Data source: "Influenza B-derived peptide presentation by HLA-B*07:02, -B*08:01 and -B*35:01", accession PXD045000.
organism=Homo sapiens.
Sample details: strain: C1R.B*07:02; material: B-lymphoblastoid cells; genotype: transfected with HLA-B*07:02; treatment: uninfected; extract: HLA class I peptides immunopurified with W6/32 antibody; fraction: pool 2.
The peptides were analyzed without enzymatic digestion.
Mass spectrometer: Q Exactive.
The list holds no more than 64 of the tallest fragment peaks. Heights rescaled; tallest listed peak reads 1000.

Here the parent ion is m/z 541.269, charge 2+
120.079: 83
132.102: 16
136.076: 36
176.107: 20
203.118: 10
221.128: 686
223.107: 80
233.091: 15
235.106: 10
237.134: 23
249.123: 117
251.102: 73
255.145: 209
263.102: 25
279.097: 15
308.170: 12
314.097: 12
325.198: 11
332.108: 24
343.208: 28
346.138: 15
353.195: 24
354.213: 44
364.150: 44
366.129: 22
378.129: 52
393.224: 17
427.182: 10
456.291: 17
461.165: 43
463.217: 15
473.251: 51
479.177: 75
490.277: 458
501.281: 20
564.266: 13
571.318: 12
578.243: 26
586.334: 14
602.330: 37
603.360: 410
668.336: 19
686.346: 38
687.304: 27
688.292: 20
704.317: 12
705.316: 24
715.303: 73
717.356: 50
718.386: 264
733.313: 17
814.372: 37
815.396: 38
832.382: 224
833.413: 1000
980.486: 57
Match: TFDDLPARF
Est. probability: 0.99
Calculated monoisotopic mass: 1080.5240 Da
Bond coverage: 6 of 8
From protein: E3 ubiquitin-protein ligase RNF13 (RNF13, O43567)
Residues: 47-55
Residues the ladder does not order: A7-F9
Interpreted peaks: 393.224 -> y(3)+ | 490.277 -> y(4)+ | 603.360 -> y(5)+ | 718.386 -> y(6)+ | 833.413 -> y(7)+ | 980.486 -> y(8)+ | 249.123 -> b(2)+ | 364.150 -> b(3)+ | 479.177 -> b(4)+ | 473.251 -> y(4)-NH3+ | 586.334 -> y(5)-NH3+ | 815.396 -> y(7)-H2O+ | 346.138 -> b(3)-H2O+ | 461.165 -> b(4)-H2O+ | 221.128 -> a(2)+ | 235.106 -> internal FD-CO | 263.102 -> internal FD | 325.198 -> internal PAR | 378.129 -> internal FDD | 120.079 -> immonium F